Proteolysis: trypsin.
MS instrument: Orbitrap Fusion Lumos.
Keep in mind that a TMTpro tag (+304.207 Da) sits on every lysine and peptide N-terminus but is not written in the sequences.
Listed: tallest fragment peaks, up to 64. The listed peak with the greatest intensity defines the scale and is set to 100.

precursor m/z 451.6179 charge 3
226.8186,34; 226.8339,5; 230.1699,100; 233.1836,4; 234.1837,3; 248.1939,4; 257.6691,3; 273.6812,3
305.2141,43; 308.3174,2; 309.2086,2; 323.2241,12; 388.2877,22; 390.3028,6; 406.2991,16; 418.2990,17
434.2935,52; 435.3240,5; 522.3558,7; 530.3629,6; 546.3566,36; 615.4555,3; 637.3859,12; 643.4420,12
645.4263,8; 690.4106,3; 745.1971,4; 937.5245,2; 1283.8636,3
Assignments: 522.3558 -> y2 +AK; 637.3859 -> y3 +D; 418.2990 -> b1 +L; 546.3566 -> b2 +Q; 645.4263 -> b3 +V; 434.2935 -> y1-NH3; 690.4106 -> y4-H2O; 390.3028 -> a1; 305.2141 -> cleaved tag
Putative peptide: LQVADAK (prob. 98%)
Mods: only the fixed ones
Calculated mass: 1351.8320 Da
Precursor mass error: -0.1 ppm
Order taken from the database: A6-K7